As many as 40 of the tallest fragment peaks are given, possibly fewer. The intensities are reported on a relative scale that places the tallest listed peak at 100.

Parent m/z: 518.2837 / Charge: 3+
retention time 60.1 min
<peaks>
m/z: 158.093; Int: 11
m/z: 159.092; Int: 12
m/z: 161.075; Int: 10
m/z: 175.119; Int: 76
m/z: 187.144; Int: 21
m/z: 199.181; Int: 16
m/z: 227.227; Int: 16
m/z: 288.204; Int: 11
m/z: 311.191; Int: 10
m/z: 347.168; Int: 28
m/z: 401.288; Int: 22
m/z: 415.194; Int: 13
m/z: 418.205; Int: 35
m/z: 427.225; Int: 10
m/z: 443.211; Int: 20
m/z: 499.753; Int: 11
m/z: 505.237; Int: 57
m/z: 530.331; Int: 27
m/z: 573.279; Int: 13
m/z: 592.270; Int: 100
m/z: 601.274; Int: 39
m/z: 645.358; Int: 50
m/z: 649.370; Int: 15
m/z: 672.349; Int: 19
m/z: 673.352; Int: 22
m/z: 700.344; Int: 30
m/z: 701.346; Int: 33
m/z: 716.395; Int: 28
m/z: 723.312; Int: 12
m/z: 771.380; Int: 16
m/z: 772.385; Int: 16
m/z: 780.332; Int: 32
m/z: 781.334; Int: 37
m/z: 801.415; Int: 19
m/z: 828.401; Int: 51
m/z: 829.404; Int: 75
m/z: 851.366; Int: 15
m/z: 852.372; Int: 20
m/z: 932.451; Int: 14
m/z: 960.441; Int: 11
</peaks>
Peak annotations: 175.119 -> y1 | 288.204 -> y2 | 401.288 -> y3 | 530.331 -> y4 | 645.358 -> y5 | 716.395 -> y6 | 649.370 -> b6 | 158.093 -> y1-NH3 | 199.181 -> a2
Candidates:
1. LIEHGVSTADELLR	0.99
Modifications: none | Calculated monoisotopic mass: 1551.8257 Da | Share of listed intensity explained: 24% | Backbone bonds with an ion: 7 of 13 | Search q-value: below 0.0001 | From protein: Cytokine receptor-like factor 3 (crlf3, Q568M3) | Location: 94-107 | Species: Danio rerio | Neutral mass: 1551.829 Da | Stretches of unproven order: L1-V6, S7-T8

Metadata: The biological material was derived from Danio rerio. Peptides were generated by digestion with trypsin. Frag. method: HCD.